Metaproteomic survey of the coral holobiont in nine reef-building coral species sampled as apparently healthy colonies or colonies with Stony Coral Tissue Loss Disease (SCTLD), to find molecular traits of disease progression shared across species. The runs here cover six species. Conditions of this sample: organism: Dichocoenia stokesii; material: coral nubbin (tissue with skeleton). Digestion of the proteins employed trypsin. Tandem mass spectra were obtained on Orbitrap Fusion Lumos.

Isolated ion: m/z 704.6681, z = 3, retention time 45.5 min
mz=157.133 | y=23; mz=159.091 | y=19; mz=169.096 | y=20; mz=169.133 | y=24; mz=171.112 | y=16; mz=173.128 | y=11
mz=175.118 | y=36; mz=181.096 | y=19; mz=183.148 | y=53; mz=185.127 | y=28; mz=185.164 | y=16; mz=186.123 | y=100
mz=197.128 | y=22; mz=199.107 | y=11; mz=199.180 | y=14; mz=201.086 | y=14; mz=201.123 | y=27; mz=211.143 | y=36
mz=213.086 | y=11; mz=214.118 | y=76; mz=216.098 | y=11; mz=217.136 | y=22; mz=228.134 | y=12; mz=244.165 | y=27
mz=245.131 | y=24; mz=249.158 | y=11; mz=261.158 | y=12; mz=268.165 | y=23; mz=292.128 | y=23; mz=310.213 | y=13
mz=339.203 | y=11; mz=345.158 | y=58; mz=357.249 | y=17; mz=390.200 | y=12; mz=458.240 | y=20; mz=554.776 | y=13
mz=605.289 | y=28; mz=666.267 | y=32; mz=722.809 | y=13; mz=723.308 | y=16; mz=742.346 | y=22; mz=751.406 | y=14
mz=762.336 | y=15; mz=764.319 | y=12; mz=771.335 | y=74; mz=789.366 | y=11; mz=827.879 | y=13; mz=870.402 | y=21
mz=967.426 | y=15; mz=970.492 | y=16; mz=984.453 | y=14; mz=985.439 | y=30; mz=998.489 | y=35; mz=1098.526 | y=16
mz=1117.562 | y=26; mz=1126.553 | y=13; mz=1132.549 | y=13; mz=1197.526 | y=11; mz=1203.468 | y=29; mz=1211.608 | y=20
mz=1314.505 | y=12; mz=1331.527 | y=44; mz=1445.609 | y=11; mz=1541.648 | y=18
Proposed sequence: NVMLLPLGACDDGAHSQNEK, 99%
Modifications: none; Chemical formula: C87H142N26O31S2; Calculated monoisotopic mass: 2110.9776 Da; Precursor error: +2.3 ppm; Bond coverage: 12 of 19; Observed mass: 2110.982 Da; Order not shown by the fragments: N1-V2, G8-A9, C10-D11, G13-A14, S16-Q17, N18-K20
Fragment annotation:
| m/z | ion |
|---|---|
| 171.11 | int. LG |
| 183.15 | int. LP-28 |
| 186.12 | a2 |
| 211.14 | int. LP |
| 214.12 | b2 |
| 216.10 | int. SQ |
| 217.14 | int. ML-28 |
| 245.13 | int. ML |
| 268.17 | int. PLG |
| 339.20 | int. PLGA |
| 345.16 | b3 |
| 390.20 | y3 |
| 458.24 | b4 |
| 605.29 | y5 |
| 666.27 | y13(2+) |
| 722.81 | y14(2+) |
| 723.31 | y14(2+) isotope |
| 742.35 | y6 |
| 762.34 | y15-18(2+) |
| 771.34 | y15(2+) |
| 827.88 | y16(2+) |
| 870.40 | y8 |
| 967.43 | y9-18 |
| 985.44 | y9 |
| 1203.47 | y11 |
| 1314.51 | y13-17 |
| 1331.53 | y13 |